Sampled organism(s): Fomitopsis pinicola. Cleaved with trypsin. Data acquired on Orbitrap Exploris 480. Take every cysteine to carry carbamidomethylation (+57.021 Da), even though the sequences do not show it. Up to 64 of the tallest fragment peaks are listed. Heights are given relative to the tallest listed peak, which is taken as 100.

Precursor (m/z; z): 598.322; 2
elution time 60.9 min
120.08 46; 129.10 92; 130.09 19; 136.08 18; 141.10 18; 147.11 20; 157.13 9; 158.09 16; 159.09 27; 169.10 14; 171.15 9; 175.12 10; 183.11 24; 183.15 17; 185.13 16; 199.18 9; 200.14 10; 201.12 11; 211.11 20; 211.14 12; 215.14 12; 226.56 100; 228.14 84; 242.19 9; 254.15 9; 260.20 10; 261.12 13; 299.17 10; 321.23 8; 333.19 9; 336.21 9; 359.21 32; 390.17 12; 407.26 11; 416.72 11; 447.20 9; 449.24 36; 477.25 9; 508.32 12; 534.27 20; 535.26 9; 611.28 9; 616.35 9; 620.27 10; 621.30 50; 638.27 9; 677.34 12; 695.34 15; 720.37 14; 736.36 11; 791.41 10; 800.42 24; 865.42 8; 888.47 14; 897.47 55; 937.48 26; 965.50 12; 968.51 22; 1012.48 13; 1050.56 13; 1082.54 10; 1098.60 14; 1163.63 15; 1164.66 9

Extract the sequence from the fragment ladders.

Precursor m/z 598.322 at 2+ works out to 1194.629 Da neutral mass.

With water plus a proton (19.018) as the starting point, the y ladder from the C-terminus reads:
y1 147.11: +128.09 = K
y2 260.20: +113.09 = L/I
y3 407.26: +147.06 = F
y4 508.32: +101.06 = T
y6 800.42: +292.10 = possibly E + Y (order not shown)
y7 897.47: +97.05 = P
y8 968.51: +71.04 = A
y9 1082.54: +114.03 = N
From the last y ion up to MH+: 113.10 = L/I

From the N-terminus, the b series, with one proton (1.007) as its origin:
b2 228.14: +227.13 = possibly A + R, or L/I + N, or Q + V (order not shown)
b3 299.17: +71.03 = A

The steps fix LNAP<gap 292.10>TFLK, where a mass stands for residues that they leave open. Any L could be I.

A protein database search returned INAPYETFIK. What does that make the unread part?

- YE: calculated 292.106, observed 292.10
Its calculated mass is 1194.628 Da, and the precursor gives 1194.629.

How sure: firm
Matched peaks: immonium F 120.08, y1-H2O 129.10, y1-NH3 130.09, immonium Y 136.08, y1 147.11, a2 200.14, b2-NH3 211.11, b2 228.14, y2-H2O 242.19, y2 260.20, b3 299.17, internal-PYE 390.17, y3 407.26, y7(2+) 449.24, y4 508.32, y6 800.42, y7 897.47, y8 968.51, y9 1082.54